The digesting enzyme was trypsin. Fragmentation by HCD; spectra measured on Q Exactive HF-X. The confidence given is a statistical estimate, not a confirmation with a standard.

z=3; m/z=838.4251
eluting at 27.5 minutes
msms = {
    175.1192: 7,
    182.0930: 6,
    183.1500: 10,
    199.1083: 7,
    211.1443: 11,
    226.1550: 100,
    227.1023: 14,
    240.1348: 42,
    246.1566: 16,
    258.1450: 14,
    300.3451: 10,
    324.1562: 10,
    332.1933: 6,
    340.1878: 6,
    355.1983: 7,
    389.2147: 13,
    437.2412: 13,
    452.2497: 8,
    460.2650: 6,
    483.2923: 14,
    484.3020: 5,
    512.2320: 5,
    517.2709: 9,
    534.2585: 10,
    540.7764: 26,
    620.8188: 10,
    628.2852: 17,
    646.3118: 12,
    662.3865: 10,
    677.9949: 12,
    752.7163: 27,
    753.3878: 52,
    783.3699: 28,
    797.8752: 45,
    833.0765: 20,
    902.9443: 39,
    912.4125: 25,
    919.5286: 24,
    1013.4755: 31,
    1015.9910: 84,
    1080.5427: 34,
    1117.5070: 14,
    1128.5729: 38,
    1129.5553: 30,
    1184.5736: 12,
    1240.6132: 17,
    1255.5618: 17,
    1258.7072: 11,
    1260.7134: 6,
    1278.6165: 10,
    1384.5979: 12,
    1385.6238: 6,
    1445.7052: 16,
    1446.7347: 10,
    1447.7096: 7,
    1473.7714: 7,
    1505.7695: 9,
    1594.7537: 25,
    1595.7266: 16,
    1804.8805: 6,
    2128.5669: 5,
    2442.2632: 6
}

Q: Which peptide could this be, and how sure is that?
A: KEPKPEPLPLESQQEHEQGGQK
Confidence in the match: 99%

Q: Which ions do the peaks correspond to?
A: internal PL-CO 183.1500, internal EP-CO 199.1083, internal PL 211.1443, internal PK 226.1550, internal EP 227.1023, b2-H2O 240.1348, b2 258.1450, internal PEP 324.1562, y3 332.1933, internal EPL 340.1878, b3 355.1983, y4 389.2147, internal PEPL 437.2412, internal EPKP 452.2497, b8²⁺ 460.2650, b4 483.2923, y9-NH3²⁺ 512.2320, y5 517.2709, y11²⁺ 628.2852, y6 646.3118, internal PKPEPL 662.3865, y20³⁺ 752.7163, y7 783.3699, y14²⁺ 797.8752, y16²⁺ 902.9443, y8 912.4125, b8 919.5286, y18²⁺ 1015.9910, y20²⁺ 1128.5729, y21-NH3²⁺ 1184.5736, y11 1255.5618, b11 1258.7072, y12 1384.5979, b13 1473.7714, y14 1594.7537, y16 1804.8805